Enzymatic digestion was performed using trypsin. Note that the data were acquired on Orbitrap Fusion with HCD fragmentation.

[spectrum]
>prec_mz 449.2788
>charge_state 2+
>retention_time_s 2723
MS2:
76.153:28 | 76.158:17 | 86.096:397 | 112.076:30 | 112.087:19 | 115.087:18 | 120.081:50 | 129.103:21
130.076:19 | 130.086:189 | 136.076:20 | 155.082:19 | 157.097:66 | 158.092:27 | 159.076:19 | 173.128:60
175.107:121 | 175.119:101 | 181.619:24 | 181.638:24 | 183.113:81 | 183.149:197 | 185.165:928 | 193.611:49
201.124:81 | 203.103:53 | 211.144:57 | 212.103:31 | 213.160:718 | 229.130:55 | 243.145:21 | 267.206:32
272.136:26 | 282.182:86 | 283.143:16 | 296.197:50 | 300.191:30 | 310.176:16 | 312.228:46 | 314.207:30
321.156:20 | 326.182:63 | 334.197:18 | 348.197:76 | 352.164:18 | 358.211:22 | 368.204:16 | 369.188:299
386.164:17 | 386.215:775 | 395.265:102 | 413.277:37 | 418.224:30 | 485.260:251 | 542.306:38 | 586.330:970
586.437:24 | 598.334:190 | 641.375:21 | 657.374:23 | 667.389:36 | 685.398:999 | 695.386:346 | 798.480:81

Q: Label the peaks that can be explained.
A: 175.119 -> y1; 386.215 -> y4; 193.611 -> y4++; 243.145 -> y5++; 586.330 -> y6; 685.398 -> y7; 798.480 -> y8; 213.160 -> b2; 312.228 -> b3; 413.277 -> b4; 158.092 -> y1-NH3; 272.136 -> y3-NH3; 368.204 -> y4-H2O; 369.188 -> y4-NH3; 667.389 -> y7-H2O; 334.197 -> y7-H2O++; 395.265 -> b4-H2O; 185.165 -> a2; 155.082 -> int(PG); 173.128 -> int(VT-CO); 183.113 -> int(VT-H2O); 201.124 -> int(VT); 212.103 -> int(PGG); 282.182 -> int(VTV-H2O); 296.197 -> int(LVT-H2O); 300.191 -> int(VTV); 314.207 -> int(LVT); 86.096 -> imm(L/I); 112.087 -> imm(R-NH3)

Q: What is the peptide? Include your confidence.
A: VLVTVPGGR (prob. 0.99)

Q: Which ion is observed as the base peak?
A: What appears at m/z 685.398 is y7, namely the last 7 residues (VTVPGGR), charge 1+.

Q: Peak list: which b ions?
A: b2, b3 and b4.